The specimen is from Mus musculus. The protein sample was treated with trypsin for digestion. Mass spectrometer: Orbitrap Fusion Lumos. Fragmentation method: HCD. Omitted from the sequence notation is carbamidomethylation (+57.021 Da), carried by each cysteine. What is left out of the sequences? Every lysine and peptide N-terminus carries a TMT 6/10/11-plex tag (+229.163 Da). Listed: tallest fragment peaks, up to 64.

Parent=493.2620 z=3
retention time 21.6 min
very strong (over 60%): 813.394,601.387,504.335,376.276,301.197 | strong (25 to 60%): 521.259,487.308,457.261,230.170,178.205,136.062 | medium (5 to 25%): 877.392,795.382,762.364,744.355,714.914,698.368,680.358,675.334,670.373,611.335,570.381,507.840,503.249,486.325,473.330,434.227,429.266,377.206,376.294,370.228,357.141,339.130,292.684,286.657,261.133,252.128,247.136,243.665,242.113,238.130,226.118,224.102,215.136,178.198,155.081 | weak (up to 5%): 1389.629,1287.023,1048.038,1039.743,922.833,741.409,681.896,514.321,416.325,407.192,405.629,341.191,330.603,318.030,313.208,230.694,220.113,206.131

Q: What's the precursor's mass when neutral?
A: (m/z − 1.00728) × 3 = 1476.764 Da.

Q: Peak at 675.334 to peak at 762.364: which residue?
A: The interval measures 87.030 and matches serine (S), residue mass 87.032.

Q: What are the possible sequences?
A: M[+15.9949]GSPGSDPQK (prob. 99%)

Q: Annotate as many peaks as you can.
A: 155.081 = internal PG, 224.102 = internal GSP-18, 226.118 = internal PQ, 230.170 = tag ion, 242.113 = internal GSP, 292.684 = y(3)-17(2+), 301.197 = y(3)(2+), 357.141 = internal PGSD, 370.228 = b(2)-64, 376.276 = y(1), 377.206 = b(1), 434.227 = b(2), 457.261 = b(3)-64, 486.325 = y(2)-18, 487.308 = y(2)-17, 503.249 = b(3)-18, 504.335 = y(2), 521.259 = b(3), 601.387 = y(3), 611.335 = b(5)-64, 675.334 = b(5), 698.368 = b(6)-64, 744.355 = b(6)-18, 762.364 = b(6), 813.394 = b(7)-64, 877.392 = b(7)

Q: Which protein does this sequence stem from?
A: NHS-like protein 3 (Nhsl3, A2A7S8), residues 1001 to 1010.

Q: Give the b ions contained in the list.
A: b1, b2, b3, b5, b6 and b7.

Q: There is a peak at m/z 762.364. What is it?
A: Ion b(6) is the peak at m/z 762.364: the first 6 residues (MGSPGS), charge 1+.

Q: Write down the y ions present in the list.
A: y1, y2 and y3.